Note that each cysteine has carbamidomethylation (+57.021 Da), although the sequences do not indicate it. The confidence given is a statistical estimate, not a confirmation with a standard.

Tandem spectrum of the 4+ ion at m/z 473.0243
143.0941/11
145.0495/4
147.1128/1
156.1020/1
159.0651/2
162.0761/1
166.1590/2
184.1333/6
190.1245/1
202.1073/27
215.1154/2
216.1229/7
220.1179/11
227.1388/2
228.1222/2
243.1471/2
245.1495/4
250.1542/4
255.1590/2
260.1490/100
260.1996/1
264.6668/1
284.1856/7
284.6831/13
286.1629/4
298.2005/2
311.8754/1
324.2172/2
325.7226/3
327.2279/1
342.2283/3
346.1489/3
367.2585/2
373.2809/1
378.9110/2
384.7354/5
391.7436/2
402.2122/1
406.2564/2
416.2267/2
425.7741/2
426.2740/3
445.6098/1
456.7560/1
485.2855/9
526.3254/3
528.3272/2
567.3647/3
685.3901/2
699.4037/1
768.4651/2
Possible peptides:
1. ISGSKKPLDSFQDILLK	90%
Mods: none; Formula: C86H145N21O26; Theoretical neutral mass: 1888.0670 Da; Error: +0.6 ppm; Matched intensity: 2%; Bond coverage: 4 of 16; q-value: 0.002; Observed mass: 1888.068 Da
Peak identities:
143.0941/11 (n/a)
145.0495/4 (n/a)
147.1128/1 (y1)
156.1020/1 (n/a)
159.0651/2 (n/a)
162.0761/1 (n/a)
166.1590/2 (n/a)
184.1333/6 (n/a)
190.1245/1 (n/a)
202.1073/27 (n/a)
215.1154/2 (n/a)
216.1229/7 (n/a)
220.1179/11 (n/a)
227.1388/2 (n/a)
228.1222/2 (n/a)
243.1471/2 (n/a)
245.1495/4 (n/a)
250.1542/4 (n/a)
255.1590/2 (n/a)
260.1490/100 (n/a)
260.1996/1 (y2)
264.6668/1 (n/a)
284.1856/7 (n/a)
284.6831/13 (n/a)
286.1629/4 (n/a)
298.2005/2 (n/a)
311.8754/1 (n/a)
324.2172/2 (n/a)
325.7226/3 (n/a)
327.2279/1 (n/a)
342.2283/3 (n/a)
346.1489/3 (n/a)
367.2585/2 (n/a)
373.2809/1 (y3)
378.9110/2 (n/a)
384.7354/5 (n/a)
391.7436/2 (n/a)
402.2122/1 (n/a)
406.2564/2 (b8++)
416.2267/2 (n/a)
425.7741/2 (n/a)
426.2740/3 (n/a)
445.6098/1 (n/a)
456.7560/1 (n/a)
485.2855/9 (n/a)
526.3254/3 (n/a)
528.3272/2 (n/a)
567.3647/3 (n/a)
685.3901/2 (n/a)
699.4037/1 (n/a)
768.4651/2 (n/a)

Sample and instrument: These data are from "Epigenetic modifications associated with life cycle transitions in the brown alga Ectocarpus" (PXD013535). Sample source (organism): Ectocarpus siliculosus. Sample details: strain: Ec32; material: histones from isolated nuclei; extract: acid-extracted histones, SDS-PAGE gel band, protease digest. Digestion: trypsin. Spectra from Q Exactive HF-X, fragmentation method HCD.